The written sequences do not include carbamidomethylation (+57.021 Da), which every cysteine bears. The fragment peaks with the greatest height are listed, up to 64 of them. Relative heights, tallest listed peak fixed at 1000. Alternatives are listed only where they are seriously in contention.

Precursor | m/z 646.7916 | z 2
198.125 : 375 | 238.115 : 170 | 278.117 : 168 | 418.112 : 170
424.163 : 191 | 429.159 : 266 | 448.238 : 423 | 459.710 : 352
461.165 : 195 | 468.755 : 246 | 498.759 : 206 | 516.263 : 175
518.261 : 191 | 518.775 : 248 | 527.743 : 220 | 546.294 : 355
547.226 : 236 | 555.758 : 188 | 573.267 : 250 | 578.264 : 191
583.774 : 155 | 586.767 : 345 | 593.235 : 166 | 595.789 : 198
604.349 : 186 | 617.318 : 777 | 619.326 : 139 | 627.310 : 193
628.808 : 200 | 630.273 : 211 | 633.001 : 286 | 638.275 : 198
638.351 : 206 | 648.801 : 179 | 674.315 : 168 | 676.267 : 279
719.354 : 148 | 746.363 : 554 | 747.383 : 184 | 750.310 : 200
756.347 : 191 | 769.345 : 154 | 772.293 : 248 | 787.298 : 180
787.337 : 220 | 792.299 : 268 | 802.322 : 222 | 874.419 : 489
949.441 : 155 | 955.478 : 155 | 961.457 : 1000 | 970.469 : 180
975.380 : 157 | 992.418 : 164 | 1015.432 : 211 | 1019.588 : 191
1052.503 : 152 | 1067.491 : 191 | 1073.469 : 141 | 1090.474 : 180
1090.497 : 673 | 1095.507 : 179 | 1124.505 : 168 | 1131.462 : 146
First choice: MAESQEAELER [very high, 99%]
Modifications: none
Precursor mass error: -2.2 ppm
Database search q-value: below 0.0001
Protein match: A-kinase anchor protein 9 (AKAP9, Q99996)
Protein's organism: Homo sapiens
Labelled peaks:
546.294 y(4)
617.318 y(5)
746.363 y(6)
874.419 y(7)
961.457 y(8)
1090.497 y(9)
547.226 b(5)
676.267 b(6)
1073.469 y(9)-NH3
638.275 prec-NH3^2+

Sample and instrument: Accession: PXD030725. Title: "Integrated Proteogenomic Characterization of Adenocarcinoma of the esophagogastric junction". Sampled organism(s): Homo sapiens. Conditions of this sample: material: esophagogastric junction tissue. For digestion, trypsin was used. Recorded on autoflex.